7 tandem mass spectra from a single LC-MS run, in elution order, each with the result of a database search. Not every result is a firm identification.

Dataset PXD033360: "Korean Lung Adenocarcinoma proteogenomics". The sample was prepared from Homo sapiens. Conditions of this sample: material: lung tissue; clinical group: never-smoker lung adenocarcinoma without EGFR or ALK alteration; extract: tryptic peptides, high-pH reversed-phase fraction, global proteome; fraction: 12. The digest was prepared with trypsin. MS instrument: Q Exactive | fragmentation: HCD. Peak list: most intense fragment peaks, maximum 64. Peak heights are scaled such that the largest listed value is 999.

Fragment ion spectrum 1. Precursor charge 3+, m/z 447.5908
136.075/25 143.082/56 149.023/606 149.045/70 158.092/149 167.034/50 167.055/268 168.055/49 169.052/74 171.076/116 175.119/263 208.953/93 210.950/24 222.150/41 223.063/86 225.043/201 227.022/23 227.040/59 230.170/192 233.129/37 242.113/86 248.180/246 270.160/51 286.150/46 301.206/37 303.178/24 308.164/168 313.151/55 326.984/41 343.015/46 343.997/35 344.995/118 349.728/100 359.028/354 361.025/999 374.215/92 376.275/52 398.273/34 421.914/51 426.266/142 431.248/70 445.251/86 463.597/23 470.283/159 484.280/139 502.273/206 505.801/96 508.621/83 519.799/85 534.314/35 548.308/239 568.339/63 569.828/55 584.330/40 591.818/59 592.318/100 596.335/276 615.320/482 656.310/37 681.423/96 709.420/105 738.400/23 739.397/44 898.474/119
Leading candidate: (+229.16)-GRP(+15.99)GLP(+15.99)GAAGAR [moderate]
Labelled peaks:
- 615.320: y_7
- 596.335: b_4-NH3
- 175.119: y_1
- 548.308: b_10(2+)
- 502.273: y_6
- 230.170: tag ion
- 308.164: y_7(2+)
- 158.092: y_1-NH3
- 426.266: b_2-NH3
- 484.280: b_8(2+)
- 898.474: y_10
- 709.420: b_5-NH3
- 374.215: y_4
- 445.251: y_5
- 242.113: int(P(+15.99)GA)
- 519.799: b_9(2+)
- 313.151: int(P(+15.99)GAA)
- 270.160: b_3-NH3(2+)
- 286.150: y_3-NH3
- 222.150: b_2(2+)
- 303.178: y_3

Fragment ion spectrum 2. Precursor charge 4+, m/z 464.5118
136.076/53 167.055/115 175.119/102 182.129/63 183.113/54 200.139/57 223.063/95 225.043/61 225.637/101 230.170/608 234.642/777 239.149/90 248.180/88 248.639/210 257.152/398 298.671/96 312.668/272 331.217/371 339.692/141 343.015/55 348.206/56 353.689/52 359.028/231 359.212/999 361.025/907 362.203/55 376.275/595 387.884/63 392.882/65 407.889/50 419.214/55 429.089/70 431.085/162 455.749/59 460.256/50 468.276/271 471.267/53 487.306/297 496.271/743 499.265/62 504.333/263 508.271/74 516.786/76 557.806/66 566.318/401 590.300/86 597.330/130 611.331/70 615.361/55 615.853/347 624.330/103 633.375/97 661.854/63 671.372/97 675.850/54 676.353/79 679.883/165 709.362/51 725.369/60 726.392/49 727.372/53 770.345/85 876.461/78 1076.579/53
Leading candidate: (+229.16)-EHQVVRNEEQK(+229.16) via the M+1 peak [very strong]
Labelled peaks:
- 359.212: b_1
- 496.271: b_2
- 230.170: tag ion
- 376.275: y_1
- 566.318: y_7(2+)
- 331.217: a_1
- 615.853: y_8(2+)
- 487.306: y_2-NH3
- 312.668: b_3(2+)
- 468.276: a_2
- 504.333: y_2
- 248.639: b_2(2+)
- 679.883: y_9(2+)
- 624.330: b_3
- 633.375: y_3
- 671.372: y_9-NH3(2+)
- 676.353: b_9(2+) iso1
- 876.461: y_5
- 516.786: y_6(2+)
- 508.271: y_6-NH3(2+)
- 611.331: b_8(2+)
- 557.806: y_7-NH3(2+)
- 499.265: int(VRNE)
- 615.361: y_3-H2O
- 362.203: b_4(2+)
- 675.850: b_9(2+)
- 353.689: b_4-NH3(2+)
- 407.889: b_8(3+)

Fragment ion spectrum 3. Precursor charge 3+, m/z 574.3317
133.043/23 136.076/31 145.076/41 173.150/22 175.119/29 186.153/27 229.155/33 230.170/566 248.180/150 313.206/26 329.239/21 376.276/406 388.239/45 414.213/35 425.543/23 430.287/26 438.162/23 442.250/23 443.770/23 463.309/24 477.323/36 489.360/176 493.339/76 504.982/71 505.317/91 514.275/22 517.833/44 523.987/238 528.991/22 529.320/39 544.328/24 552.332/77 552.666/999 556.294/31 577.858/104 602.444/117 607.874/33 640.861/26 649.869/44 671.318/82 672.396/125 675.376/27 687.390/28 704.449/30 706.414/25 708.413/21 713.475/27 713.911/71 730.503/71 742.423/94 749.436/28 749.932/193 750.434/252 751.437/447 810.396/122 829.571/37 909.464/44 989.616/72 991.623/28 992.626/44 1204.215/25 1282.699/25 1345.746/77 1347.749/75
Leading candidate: (+229.16)-M(+15.99)ENDRVQLLK(+229.16) via the M+1 peak [very strong]
Labelled peaks:
- 552.666: prec-CH4SO(3+)
- 230.170: tag ion
- 376.276: y_1
- 489.360: y_2
- 672.396: y_9(2+)
- 602.444: y_3
- 671.318: b_4-CH4SO
- 493.339: y_6(2+)
- 730.503: y_4
- 829.571: y_5
- 607.874: y_8(2+)
- 556.294: b_3-CH4SO
- 713.475: y_4-NH3
- 442.250: b_2-CH4SO

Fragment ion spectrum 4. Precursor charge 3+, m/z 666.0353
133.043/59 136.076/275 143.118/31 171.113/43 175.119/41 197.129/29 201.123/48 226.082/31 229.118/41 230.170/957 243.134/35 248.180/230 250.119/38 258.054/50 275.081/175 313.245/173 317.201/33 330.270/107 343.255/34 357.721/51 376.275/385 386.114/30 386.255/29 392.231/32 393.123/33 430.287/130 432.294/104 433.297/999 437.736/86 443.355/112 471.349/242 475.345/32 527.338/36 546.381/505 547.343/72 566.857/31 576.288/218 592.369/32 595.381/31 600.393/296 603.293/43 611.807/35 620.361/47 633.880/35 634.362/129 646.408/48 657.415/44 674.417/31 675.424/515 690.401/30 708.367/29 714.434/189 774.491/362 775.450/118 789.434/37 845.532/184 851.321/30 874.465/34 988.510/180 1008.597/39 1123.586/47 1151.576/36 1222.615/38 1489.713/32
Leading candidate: K(+229.16)LENC(+57.02)NYAVELGK(+229.16) [moderate] or K(+229.16)IENC(+57.02)NYAVELGK(+229.16) [very weak]
Mass alone cannot separate the I and L versions.
Labelled peaks, taking the likeliest candidate:
- 433.297: y_2
- 230.170: tag ion
- 675.424: y_4
- 546.381: y_3
- 376.275: y_1
- 774.491: y_5
- 600.393: b_3
- 136.076: immonium Y
- 471.349: b_2
- 576.288: b_7(2+)
- 714.434: b_4
- 845.532: y_6
- 988.510: b_6
- 275.081: int(NC(+57.02))
- 443.355: a_2
- 330.270: a_1
- 437.736: b_5(2+)
- 133.043: immonium C(cam)
- 357.721: b_4(2+)
- 201.123: int(VE-CO)
- 657.415: y_4-H2O
- 171.113: int(AV)
- 603.293: b_8-NH3(2+)
- 229.118: int(VE)
- 1008.597: y_7
- 1222.615: b_8
- 1151.576: b_7
- 243.134: int(LE)
- 611.807: b_8(2+)
- 874.465: b_5
- 143.118: int(AV-CO)

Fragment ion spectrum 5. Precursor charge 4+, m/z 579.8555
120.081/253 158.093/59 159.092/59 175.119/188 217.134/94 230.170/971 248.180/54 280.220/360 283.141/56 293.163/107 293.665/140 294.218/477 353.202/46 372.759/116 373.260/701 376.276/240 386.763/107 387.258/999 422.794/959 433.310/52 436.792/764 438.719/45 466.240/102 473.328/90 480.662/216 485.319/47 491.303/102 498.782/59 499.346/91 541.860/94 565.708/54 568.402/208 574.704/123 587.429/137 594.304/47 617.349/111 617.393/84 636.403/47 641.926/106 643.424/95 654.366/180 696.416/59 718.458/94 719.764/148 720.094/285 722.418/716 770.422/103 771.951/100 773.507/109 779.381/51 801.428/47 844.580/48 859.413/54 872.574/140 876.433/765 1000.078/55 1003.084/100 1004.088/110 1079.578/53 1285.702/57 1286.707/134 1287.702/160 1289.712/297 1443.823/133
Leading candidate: (+229.16)-K(+229.16)WVPIK(+229.16)PGQQGFSR via the M+1 peak [very strong]
Labelled peaks:
- 387.258: b_2(2+)
- 230.170: tag ion
- 876.433: y_8
- 436.792: b_3(2+)
- 722.418: y_11(2+)
- 294.218: b_1(2+)
- 120.081: immonium F
- 480.662: b_6(3+)
- 568.402: int(PIK(+229.16))
- 175.119: y_1
- 872.574: b_3
- 587.429: b_1
- 1443.823: y_11
- 574.704: b_9(3+)
- 617.349: y_9(2+)
- 773.507: b_2
- 466.240: y_4
- 771.951: y_12(2+)
- 541.860: b_5(2+)
- 617.393: b_10(3+)
- 158.093: y_1-NH3
- 159.092: immonium W
- 283.141: int(PGQ)
- 859.413: y_8-NH3
- 779.381: y_7
- 844.580: a_3
- 636.403: b_11(3+)
- 594.304: y_5
- 485.319: b_4(2+)
- 438.719: y_8(2+)

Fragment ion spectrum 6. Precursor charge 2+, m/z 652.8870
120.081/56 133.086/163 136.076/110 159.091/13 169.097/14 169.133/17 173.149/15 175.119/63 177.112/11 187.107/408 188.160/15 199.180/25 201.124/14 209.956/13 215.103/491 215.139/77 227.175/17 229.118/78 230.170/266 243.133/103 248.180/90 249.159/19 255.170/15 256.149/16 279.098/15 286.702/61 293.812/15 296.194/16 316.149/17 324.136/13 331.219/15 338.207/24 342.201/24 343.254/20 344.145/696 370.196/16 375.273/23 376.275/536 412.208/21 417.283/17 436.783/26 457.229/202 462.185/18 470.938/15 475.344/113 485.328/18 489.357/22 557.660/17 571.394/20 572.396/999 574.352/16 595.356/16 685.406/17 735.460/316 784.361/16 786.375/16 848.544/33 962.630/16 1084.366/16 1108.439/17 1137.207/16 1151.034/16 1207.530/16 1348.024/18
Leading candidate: DVELLYPVK(+229.16) [very strong]
Labelled peaks:
- 572.396: y_3
- 344.145: b_3
- 376.275: y_1
- 215.103: b_2
- 187.107: a_2
- 735.460: y_4
- 230.170: tag ion
- 457.229: b_4
- 475.344: y_2
- 136.076: immonium Y
- 243.133: int(EL)
- 229.118: int(VE)
- 215.139: int(EL-CO)
- 848.544: y_5
- 199.180: int(LL-CO)
- 342.201: int(VEL)
- 227.175: int(LL)
- 316.149: a_3
- 201.124: int(VE-CO)

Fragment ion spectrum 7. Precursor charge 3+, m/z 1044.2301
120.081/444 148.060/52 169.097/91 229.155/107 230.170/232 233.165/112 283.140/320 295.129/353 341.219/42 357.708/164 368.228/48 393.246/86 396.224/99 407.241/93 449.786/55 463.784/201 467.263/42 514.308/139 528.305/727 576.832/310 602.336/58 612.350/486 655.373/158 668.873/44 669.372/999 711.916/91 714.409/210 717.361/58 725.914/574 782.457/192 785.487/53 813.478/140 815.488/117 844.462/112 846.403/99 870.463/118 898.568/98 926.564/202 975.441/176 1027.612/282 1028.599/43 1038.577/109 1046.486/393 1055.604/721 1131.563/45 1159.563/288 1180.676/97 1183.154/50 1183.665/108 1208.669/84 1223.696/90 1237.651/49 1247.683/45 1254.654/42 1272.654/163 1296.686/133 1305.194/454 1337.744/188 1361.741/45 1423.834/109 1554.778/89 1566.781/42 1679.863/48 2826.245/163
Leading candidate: (+229.16)-RAAGEVLEPANLLAEEK(+229.16)DEDLLFE via the M+1 peak [very strong]
Labelled peaks:
- 669.372: b_11(2+)
- 528.305: b_8(2+)
- 1055.604: b_8
- 725.914: b_12(2+)
- 612.350: b_10(2+)
- 1305.194: b_20(2+)
- 120.081: immonium F
- 295.129: y_2
- 283.140: int(PAN)
- 576.832: b_9(2+)
- 1027.612: a_8
- 230.170: tag ion
- 714.409: b_5
- 926.564: b_7
- 463.784: b_7(2+)
- 782.457: b_13(2+)
- 1337.744: b_11
- 357.708: b_5(2+)
- 813.478: b_6
- 1296.686: b_20-NH3(2+)
- 1038.577: b_8-NH3
- 1183.665: b_18(2+) iso1
- 229.155: b_2(2+)
- 396.224: int(PANL)
- 898.568: a_7
- 407.241: b_6(2+)
- 169.097: int(PA)
- 1223.696: b_10
- 602.336: int(EK(+229.16)D)
- 717.361: int(K(+229.16)DED)
- 785.487: a_6
- 148.060: y_1
- 1183.154: b_18(2+)
- 1237.651: y_8
- 1679.863: y_12
- 1247.683: b_19(2+)
- 1361.741: b_21(2+)
- 1566.781: y_11
- 341.219: int(NLL)